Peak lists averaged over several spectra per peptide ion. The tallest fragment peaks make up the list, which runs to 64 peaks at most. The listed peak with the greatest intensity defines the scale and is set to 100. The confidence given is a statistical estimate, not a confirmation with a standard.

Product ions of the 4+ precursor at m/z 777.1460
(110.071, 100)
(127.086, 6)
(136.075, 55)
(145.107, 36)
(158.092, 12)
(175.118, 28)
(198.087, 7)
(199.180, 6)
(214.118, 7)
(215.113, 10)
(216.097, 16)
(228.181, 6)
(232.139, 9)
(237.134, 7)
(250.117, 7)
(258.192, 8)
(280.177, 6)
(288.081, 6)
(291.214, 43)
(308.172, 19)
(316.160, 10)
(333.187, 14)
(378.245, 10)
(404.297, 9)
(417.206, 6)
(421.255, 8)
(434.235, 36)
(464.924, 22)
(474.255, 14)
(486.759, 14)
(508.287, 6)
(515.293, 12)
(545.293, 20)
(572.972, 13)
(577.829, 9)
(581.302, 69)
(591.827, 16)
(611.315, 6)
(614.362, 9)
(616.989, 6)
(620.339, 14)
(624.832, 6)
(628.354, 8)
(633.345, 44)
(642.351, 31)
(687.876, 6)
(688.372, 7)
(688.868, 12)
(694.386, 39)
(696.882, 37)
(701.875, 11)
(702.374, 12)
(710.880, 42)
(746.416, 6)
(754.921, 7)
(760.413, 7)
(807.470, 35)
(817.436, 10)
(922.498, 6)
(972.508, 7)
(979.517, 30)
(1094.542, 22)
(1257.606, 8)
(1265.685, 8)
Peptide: (itraq4)-YLSGHNRPLTHVNTNYDGDLLFTTGR (almost certain)
Elemental formula: C134[13C]3H209N40[15N]O42 | Bonds covered: 20 of 25 | Stretches of unproven order: G4-R7, P8-L9, T14-N15
Marked peaks: 175.118 = y1, 232.139 = y2, 333.187 = y3, 434.235 = y4, 581.302 = y5, 694.386 = y6, 807.470 = y7, 922.498 = y8, 979.517 = y9, 1094.542 = y10, 1257.606 = y11, 308.172 = b1, 421.255 = b2, 508.287 = b3, 972.508 = b7, 486.759 = b7^2+, 591.827 = b9^2+, 642.351 = b10^2+, 710.880 = b11^2+, 474.255 = b11^3+, 760.413 = b12^2+, 817.436 = b13^2+, 545.293 = b13^3+, 616.989 = b15^3+, 158.092 = y1-NH3, 215.113 = y2-NH3, 316.160 = y3-NH3, 417.206 = y4-NH3, 1265.685 = b10-H2O, 633.345 = b10-H2O^2+, 701.875 = b11-H2O^2+, 280.177 = a1, 198.087 = int. NT-H2O, 214.118 = int. VN, 216.097 = int. NT, 237.134 = int. HV, 288.081 = int. DGD, 110.071 = imm H, 136.075 = imm Y, 145.107 = whole tag, 702.374 = b11-H2O^2+ 13C

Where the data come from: Sampled organism(s): Plasmodium falciparum. The experiment used HCD for fragmentation.